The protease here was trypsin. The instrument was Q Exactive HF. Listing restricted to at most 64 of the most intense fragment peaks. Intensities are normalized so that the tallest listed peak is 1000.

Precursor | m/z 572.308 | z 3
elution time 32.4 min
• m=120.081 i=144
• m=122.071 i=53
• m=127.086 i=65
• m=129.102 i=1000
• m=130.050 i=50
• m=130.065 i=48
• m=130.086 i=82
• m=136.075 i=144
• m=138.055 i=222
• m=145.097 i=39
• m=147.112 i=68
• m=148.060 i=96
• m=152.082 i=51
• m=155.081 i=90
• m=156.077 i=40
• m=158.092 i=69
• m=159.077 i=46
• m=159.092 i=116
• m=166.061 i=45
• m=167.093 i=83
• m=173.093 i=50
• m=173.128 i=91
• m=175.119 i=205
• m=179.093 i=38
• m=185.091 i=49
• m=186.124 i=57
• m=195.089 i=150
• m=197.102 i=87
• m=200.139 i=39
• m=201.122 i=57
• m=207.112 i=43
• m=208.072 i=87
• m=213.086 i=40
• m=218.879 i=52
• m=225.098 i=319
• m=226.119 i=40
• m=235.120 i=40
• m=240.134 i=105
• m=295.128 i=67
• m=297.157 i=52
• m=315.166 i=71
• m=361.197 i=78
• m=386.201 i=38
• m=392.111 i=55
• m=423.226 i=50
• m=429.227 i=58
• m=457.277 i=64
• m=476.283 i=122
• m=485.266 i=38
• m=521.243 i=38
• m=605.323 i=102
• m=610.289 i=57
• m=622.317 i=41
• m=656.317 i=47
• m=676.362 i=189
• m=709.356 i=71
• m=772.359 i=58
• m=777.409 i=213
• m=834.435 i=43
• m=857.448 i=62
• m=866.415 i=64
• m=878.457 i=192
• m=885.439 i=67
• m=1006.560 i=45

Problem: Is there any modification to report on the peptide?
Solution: No.

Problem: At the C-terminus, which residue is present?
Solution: Arginine (R).

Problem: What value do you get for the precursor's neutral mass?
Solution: 1713.902 Da, found by subtracting 1.00728 from the m/z and multiplying the difference by 3.

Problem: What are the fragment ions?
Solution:
158.092,y1-NH3
175.119,y1
186.124,y3-H2O 2+
197.102,a2
225.098,b2
297.157,internal-GKE-H2O
315.166,internal-GKE
386.201,internal-GKEA
476.283,y4
521.243,b5-H2O
605.323,y5
610.289,b6
676.362,y6
709.356,b7
777.409,y7
878.457,y8
1006.560,y9

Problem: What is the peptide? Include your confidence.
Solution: SHGKEAVKTTAESTLR (99%)

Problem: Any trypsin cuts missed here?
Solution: 2, namely after K4 and K8.

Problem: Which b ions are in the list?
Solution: b2, b6 and b7.

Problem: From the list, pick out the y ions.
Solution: y1, y4, y5, y6, y7, y8 and y9.

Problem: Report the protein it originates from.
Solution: Uncharacterized protein (Aud_007865, A0A8H3NQ33, Aspergillus udagawae), residues 85 to 100; the same sequence is also encoded elsewhere (other genes: 4).